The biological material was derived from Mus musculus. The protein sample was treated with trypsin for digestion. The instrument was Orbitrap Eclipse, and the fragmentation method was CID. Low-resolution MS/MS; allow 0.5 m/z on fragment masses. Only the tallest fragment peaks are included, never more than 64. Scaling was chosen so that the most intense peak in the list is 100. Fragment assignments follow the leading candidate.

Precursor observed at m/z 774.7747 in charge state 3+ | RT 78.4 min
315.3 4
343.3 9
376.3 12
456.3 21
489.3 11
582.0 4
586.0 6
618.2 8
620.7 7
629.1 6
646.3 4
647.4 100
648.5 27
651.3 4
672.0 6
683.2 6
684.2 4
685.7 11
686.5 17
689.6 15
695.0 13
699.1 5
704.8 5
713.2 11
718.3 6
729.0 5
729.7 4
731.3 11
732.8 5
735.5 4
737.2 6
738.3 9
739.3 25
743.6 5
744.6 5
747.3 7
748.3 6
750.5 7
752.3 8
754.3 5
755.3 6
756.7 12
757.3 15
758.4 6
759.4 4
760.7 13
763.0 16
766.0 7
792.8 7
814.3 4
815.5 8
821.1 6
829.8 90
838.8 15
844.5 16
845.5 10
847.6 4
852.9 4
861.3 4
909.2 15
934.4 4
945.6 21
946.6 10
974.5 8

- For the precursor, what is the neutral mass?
  Multiplying (m/z − 1.00728) by 3 gives a neutral mass of 2321.302 Da.

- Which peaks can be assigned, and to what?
  376.3 is y1 +K(tmt) | 647.4 is y4 +PSS | 847.6 is y6 +SL | 689.6 is y11^2+ | 852.9 is y14^2+ +LLT | 844.5 is b5 | 945.6 is b6 +T | 695.0 is b10^2+ | 838.8 is b13^2+ +SSL | 829.8 is b13-H2O^2+ | 648.5 is y4 isotope | 845.5 is b5 isotope | 946.6 is b6 isotope

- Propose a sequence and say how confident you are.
  (tmt)-QFILLTPQSMSSLPSSK(tmt)
Probability correct: 0.99
Also possible: none

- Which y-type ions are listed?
  y1, y4, y6, y11 and y14.

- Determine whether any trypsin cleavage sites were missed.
  No.